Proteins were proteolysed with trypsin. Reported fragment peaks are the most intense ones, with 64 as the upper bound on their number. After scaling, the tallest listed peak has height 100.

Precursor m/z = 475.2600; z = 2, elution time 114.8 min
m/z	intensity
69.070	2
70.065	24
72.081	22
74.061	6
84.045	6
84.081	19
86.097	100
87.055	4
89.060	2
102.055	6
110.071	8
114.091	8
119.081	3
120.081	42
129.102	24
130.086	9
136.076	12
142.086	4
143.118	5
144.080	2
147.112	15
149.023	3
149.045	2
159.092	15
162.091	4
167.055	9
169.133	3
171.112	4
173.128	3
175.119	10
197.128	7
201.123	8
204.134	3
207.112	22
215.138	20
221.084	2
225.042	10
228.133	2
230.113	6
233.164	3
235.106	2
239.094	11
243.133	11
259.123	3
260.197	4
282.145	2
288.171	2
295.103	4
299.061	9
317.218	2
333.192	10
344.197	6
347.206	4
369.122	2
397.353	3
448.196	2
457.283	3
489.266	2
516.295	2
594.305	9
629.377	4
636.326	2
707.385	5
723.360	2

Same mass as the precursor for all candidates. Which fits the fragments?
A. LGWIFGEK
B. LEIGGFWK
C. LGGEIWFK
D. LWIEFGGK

Option B, LEIGGFWK. Ion types: b and y; matched: 2 for A, 5 for B, 3 for C and 2 for D.

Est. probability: 99%
Labelled peaks:
84.045 → immonium E-H2O
84.081 → immonium K-NH3
86.097 → immonium L/I
102.055 → immonium E
120.081 → immonium F
129.102 → y_1-H2O
130.086 → y_1-NH3
143.118 → int IG-CO
147.112 → y_1
159.092 → immonium W
171.112 → int IG
215.138 → a_2
228.133 → int IGG
243.133 → b_2
333.192 → y_2
448.196 → int GGFW
594.305 → y_5
707.385 → y_6